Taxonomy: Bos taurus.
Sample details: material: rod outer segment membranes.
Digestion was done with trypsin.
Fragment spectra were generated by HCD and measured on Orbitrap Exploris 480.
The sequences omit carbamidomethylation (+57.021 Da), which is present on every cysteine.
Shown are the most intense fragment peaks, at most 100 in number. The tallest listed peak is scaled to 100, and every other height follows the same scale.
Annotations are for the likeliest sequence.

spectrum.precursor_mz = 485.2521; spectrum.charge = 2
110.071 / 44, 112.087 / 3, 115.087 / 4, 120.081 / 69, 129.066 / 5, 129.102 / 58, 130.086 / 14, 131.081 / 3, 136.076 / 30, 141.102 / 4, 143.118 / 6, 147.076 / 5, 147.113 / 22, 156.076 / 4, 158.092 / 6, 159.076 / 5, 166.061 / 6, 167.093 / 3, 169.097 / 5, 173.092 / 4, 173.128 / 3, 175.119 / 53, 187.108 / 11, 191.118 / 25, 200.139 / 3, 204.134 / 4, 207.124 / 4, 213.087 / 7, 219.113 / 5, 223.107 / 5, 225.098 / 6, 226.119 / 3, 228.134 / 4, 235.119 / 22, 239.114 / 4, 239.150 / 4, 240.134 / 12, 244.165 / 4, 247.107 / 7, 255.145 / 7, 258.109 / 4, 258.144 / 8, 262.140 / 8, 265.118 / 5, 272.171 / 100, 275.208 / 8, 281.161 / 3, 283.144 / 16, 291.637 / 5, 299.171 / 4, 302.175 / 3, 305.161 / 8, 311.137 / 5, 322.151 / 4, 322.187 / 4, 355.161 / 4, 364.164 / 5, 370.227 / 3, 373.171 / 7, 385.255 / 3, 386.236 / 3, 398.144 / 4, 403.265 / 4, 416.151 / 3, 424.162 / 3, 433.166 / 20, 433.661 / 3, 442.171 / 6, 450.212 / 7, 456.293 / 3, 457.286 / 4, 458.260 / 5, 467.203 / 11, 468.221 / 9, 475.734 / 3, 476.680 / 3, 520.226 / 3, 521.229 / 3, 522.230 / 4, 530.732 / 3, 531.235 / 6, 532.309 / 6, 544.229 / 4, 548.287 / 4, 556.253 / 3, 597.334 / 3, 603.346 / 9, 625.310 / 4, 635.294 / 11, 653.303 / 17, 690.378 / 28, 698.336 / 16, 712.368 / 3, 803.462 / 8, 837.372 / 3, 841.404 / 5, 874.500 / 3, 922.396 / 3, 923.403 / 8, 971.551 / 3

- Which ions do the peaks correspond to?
  112.087 → imm R-17
158.092 → y(1)-17
175.119 → y(1)
235.119 → b(4)-17(2+)
240.134 → b(2)-18
255.145 → y(2)-17
258.144 → b(2)
272.171 → y(2)
299.171 → y(5)(2+)
355.161 → b(3)-18
373.171 → b(3)
597.334 → y(5)
698.336 → b(6)
712.368 → y(6)
841.404 → y(7)

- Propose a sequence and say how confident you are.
  KEDLPDPR
Assignment confidence: good